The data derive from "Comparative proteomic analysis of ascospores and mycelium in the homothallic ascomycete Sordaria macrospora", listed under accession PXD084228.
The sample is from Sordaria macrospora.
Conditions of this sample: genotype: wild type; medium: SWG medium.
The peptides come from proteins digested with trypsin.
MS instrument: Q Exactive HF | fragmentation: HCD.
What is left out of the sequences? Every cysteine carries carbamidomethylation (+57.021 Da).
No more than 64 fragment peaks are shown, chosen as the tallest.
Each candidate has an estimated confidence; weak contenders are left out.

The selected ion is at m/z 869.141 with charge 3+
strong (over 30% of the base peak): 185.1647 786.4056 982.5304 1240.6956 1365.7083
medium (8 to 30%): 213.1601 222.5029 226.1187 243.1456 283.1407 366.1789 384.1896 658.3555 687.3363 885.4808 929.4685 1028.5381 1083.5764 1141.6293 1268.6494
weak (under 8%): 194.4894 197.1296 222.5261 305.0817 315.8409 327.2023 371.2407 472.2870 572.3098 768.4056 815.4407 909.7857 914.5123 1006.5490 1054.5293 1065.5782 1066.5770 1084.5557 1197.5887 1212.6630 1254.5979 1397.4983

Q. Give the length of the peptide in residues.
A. The peptide has 24 residues.

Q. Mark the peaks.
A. 185.1647 [a2] | 197.1296 [int VP] | 213.1601 [b2] | 243.1456 [int NK] | 283.1407 [int PGQ] | 327.2023 [b3] | 371.2407 [y3] | 384.1896 [int PGQT] | 472.2870 [y4] | 572.3098 [int PPYTL] | 658.3555 [y6] | 687.3363 [int PPYTLD] | 768.4056 [y7-18] | 786.4056 [y7] | 885.4808 [y8] | 982.5304 [y9] | 1065.5782 [y10-18] | 1083.5764 [y10] | 1141.6293 [b10] | 1240.6956 [b11] | 1268.6494 [y12] | 1365.7083 [y13]

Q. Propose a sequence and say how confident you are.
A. LVNKPPYTLDVPGQTPVQGETPVR - 98%